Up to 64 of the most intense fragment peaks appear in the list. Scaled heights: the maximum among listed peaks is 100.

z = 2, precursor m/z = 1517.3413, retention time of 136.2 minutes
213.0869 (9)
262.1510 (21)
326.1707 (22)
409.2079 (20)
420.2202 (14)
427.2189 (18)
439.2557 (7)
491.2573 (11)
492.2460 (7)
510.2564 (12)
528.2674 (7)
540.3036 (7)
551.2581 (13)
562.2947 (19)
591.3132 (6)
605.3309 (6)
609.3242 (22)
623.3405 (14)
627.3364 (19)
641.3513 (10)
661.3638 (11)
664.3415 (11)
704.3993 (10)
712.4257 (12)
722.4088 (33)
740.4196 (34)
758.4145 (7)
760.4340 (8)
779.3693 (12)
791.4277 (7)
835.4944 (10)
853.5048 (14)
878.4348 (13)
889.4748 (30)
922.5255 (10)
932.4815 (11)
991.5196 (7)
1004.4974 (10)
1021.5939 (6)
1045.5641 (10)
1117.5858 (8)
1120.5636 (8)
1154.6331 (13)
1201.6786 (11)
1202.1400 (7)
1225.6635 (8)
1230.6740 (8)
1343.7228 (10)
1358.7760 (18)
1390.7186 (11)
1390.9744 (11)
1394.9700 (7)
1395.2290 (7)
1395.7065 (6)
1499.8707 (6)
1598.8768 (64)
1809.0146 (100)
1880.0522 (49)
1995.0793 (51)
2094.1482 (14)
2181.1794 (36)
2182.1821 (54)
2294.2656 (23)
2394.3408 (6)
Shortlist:
1. LPDLTTVISVDAPLPGTLLLDEVVAAGSTR 0.99
Formula: C135H229N33O45 | Monoisotopic mass: 3032.6645 Da | Precursor mass error: +1.2 ppm | Source protein: Medium-chain acyl-CoA ligase ACSF2, mitochondrial (ACSF2, Q96CM8) | Order not fixed by the main ion series: L1-D3, P13-L14, P15-L18, G27-R30
Fragment matches: 420.22 = y4+ | 491.26 = y5+ | 562.29 = y6+ | 661.36 = y7+ | 760.43 = y8+ | 889.47 = y9+ | 1004.50 = y10+ | 1117.59 = y11+ | 1230.67 = y12+ | 1598.88 = y16+ | 1809.01 = y18+ | 1880.05 = y19+ | 1995.08 = y20+ | 2094.15 = y21+ | 2181.18 = y22+ | 2294.27 = y23+ | 326.17 = b3+ | 439.26 = b4+ | 540.30 = b5+ | 641.35 = b6+ | 740.42 = b7+ | 853.50 = b8+ | 1154.63 = b11+ | 1225.66 = b12+ | 791.43 = y16-NH3++ | 623.34 = b6-H2O+ | 722.41 = b7-H2O+ | 835.49 = b8-H2O+ | 922.53 = b9-H2O+ | 1021.59 = b10-H2O+ | 712.43 = a7+ | 213.09 = int(PD) | 427.22 = int(PDLT) | 528.27 = int(PDLTT) | 627.34 = int(PDLTTV) | 2182.18 = y22+ isotope

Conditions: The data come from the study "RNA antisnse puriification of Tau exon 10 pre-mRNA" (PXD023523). The sample originates from Homo sapiens. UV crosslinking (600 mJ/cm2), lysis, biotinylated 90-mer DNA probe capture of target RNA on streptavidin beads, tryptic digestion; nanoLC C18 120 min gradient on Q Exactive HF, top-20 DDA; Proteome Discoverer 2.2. Recorded for this sample: strain: SH-SY5Y; material: cells; genotype: stably expressing Tau minigene; treatment: GAPDH mRNA probe pull-down (control); extract: RNA antisense purification after UV crosslinking. Enzymatic digestion was performed using trypsin. Recorded with HCD fragmentation (instrument: Q Exactive HF).